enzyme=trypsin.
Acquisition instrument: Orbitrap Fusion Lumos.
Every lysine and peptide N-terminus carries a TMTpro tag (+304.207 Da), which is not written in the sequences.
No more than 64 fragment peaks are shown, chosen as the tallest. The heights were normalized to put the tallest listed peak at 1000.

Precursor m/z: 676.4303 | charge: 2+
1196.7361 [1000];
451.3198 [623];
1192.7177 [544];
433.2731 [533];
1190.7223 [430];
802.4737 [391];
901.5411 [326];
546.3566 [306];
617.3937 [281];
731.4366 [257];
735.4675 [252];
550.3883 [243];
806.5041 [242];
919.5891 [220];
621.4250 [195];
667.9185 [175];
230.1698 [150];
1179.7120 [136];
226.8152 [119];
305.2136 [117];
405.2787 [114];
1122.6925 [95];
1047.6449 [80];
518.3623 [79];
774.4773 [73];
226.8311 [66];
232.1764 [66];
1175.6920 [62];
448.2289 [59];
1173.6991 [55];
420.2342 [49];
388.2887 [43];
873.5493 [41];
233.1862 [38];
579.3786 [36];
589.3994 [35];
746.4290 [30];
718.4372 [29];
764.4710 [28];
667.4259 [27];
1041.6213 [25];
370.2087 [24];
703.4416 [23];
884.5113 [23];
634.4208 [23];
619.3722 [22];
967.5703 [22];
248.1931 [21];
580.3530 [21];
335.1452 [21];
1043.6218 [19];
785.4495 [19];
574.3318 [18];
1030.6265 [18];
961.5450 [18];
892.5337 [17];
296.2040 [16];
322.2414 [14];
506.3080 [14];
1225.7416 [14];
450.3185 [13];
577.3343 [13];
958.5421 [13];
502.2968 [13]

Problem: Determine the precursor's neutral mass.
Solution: Multiplying (m/z − 1.00728) by 2 gives a neutral mass of 1350.846 Da.

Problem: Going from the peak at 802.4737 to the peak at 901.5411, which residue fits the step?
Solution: They sit 99.0674 apart, and that matches valine (V) (residue mass 99.0684).

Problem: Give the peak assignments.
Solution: 451.32 y1 +K, 550.39 y2 +V, 621.43 y3 +A, 735.47 y4 +N, 806.50 y5 +A, 919.59 y6 +L, 433.27 b1 +Q, 546.36 b2 +L, 617.39 b3 +A, 731.44 b4 +N, 802.47 b5 +A, 901.54 b6 +V, 718.44 y4-NH3, 785.45 b5-NH3, 884.51 b6-NH3, 405.28 a1, 518.36 a2, 589.40 a3, 703.44 a4, 774.48 a5, 873.55 a6, 667.43 parent-H2O^2, 667.92 parent-NH3^2, 370.21 LANA internal, 305.21 intact tag

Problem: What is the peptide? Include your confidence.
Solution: QLANAVK (99%)

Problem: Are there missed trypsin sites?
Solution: No, none.

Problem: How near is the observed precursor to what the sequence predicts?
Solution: The theoretical m/z is 676.4313, which gives an error of -1.5 ppm.